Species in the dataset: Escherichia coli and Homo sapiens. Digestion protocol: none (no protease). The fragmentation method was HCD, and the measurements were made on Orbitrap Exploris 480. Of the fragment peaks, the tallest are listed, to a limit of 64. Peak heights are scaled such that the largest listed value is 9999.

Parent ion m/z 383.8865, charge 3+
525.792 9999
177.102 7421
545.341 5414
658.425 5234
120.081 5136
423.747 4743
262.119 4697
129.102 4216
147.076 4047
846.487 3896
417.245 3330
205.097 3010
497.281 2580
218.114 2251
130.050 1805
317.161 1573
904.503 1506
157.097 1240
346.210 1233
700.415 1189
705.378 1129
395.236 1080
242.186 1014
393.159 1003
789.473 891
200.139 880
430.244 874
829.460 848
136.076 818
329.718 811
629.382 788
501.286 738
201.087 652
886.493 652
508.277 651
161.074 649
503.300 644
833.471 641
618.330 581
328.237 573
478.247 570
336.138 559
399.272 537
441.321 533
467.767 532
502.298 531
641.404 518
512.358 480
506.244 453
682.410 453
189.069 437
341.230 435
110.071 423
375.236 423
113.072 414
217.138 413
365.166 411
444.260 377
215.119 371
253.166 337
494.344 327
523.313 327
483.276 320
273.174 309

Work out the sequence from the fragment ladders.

For precursor m/z 383.8865 and charge 3+: neutral mass 1148.638 Da.

In the y series, reading runs from the C-terminus and begins at water plus a proton (19.018):
y1 147.076: +128.058 = Q
y2 218.114: +71.038 = A
y3 346.210: +128.096 = K
y4 417.245: +71.035 = A
y5 545.341: +128.096 = K
y6 658.425: +113.084 = L/I
y7 789.473: +131.048 = M
y8 846.487: +57.014 = G
Subtracting the last y ion from MH+: 303.16 = a mass that would fit F + R

Sequence with mass gaps: (303.16 Da)GMLKAKAQ. Any L could be I.

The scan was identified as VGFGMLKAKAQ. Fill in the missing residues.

VGF accounts for the 303.16 gap (calc. 303.158).
Peptide mass: 1148.638 Da (calculated).

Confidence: 0.99
What each peak is:
* 147.076 = y(1)
* 218.114 = y(2)
* 346.210 = y(3)
* 417.245 = y(4)
* 545.341 = y(5)
* 273.174 = y(5)^2
* 658.425 = y(6)
* 329.718 = y(6)^2
* 789.473 = y(7)
* 395.236 = y(7)^2
* 846.487 = y(8)
* 423.747 = y(8)^2
* 497.281 = y(9)^2
* 525.792 = y(10)^2
* 157.097 = b(2)
* 130.050 = y(1)-NH3
* 201.087 = y(2)-NH3
* 641.404 = y(6)-NH3
* 829.460 = y(8)-NH3
* 129.102 = a(2)
* 161.074 = internal-GM-CO
* 177.102 = internal-GF-CO
* 189.069 = internal-GM
* 200.139 = internal-KA
* 205.097 = internal-GF
* 242.186 = internal-LK
* 262.119 = internal-GFG
* 328.237 = internal-KAK
* 336.138 = internal-FGM
* 393.159 = internal-GFGM
* 399.272 = internal-KAKA
* 441.321 = internal-LKAK
* 120.081 = imm(F)